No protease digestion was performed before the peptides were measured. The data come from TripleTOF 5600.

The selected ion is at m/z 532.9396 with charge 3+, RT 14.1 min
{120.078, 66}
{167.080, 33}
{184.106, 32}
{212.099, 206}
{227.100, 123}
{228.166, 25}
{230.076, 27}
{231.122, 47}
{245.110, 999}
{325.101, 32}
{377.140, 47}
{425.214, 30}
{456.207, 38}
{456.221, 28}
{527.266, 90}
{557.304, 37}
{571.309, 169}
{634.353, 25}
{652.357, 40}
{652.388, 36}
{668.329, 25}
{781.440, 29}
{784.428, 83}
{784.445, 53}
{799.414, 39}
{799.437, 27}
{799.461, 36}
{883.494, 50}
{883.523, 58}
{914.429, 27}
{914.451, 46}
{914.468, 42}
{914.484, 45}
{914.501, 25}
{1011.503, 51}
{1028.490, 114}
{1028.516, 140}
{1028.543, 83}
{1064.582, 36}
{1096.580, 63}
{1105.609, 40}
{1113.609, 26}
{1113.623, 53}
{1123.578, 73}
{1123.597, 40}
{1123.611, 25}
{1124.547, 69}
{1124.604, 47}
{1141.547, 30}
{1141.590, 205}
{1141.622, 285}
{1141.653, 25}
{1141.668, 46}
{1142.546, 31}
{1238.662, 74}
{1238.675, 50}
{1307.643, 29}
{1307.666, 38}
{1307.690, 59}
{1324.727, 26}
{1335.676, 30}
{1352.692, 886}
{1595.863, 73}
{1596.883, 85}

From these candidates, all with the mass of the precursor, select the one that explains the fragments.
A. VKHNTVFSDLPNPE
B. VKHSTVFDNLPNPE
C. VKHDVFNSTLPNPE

VKHSTVFDNLPNPE, option B. Matched b and y fragment ions: 8 for A, 11 for B and 8 for C.

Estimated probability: 99%
Assigned peaks: y2 245.110, y4 456.207, b2 228.166, b6 652.388, b7 799.437, b8 914.468, b9 1028.516, b10 1141.590, b10^2 571.309, b11 1238.662, b12 1352.692, y2-H2O 227.100, b6-H2O 634.353, b7-H2O 781.440, b9-NH3 1011.503, b10-H2O 1123.597, b10-NH3 1124.547, b12-NH3 1335.676, b12-NH3^2 668.329, a10 1113.609, prec-NH3^3 527.266, int(PN-CO) 184.106, int(PN) 212.099, int(DN) 230.076, int(FDN) 377.140, int(HSTV) 425.214, imm F 120.078, b10-H2O 13C 1124.604